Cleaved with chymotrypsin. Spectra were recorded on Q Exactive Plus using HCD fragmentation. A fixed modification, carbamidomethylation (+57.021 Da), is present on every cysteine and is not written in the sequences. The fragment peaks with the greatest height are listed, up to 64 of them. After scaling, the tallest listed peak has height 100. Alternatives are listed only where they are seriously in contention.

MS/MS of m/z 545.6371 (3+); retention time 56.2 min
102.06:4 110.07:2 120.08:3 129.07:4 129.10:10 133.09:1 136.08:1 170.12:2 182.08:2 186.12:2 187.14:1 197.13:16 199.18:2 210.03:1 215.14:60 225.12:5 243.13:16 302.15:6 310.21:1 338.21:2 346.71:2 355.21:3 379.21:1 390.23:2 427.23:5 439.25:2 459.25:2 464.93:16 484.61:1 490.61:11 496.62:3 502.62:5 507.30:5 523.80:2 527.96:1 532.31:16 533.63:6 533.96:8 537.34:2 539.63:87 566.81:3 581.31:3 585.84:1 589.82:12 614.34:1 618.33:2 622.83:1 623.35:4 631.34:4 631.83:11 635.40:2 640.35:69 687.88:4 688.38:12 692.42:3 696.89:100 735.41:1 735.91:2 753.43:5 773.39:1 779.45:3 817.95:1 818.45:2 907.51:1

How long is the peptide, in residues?
Its length is 14 residues.

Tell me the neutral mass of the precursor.
A neutral mass of 1633.889 Da follows from (m/z − 1.00728) × 3.

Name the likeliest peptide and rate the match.
EIITDRQSGKKRGF [99%]

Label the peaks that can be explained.
ion	m/z
y3	379.21
y4	507.30
y5	635.40
y6	692.42
y6^2	346.71
y7	779.45
y7^2	390.23
y8	907.51
y9^2	532.31
y10^2	589.82
y11^2	640.35
y11^3	427.23
y12^2	696.89
y12^3	464.93
y13^2	753.43
y13^3	502.62
b2	243.13
b13^2	735.41
y9-NH3^2	523.80
y10-NH3^2	581.31
y11-H2O^2	631.34
y11-NH3^2	631.83
y12-H2O^2	687.88
y12-NH3^2	688.38
b2-H2O	225.12
b3-H2O	338.21
b4-H2O	439.25
a1	102.06
a2	215.14
prec-H2O^3	539.63
prec^2	817.95
int(GK)	186.12
imm. F	120.08
b13^2+i	735.91
prec^2+i	818.45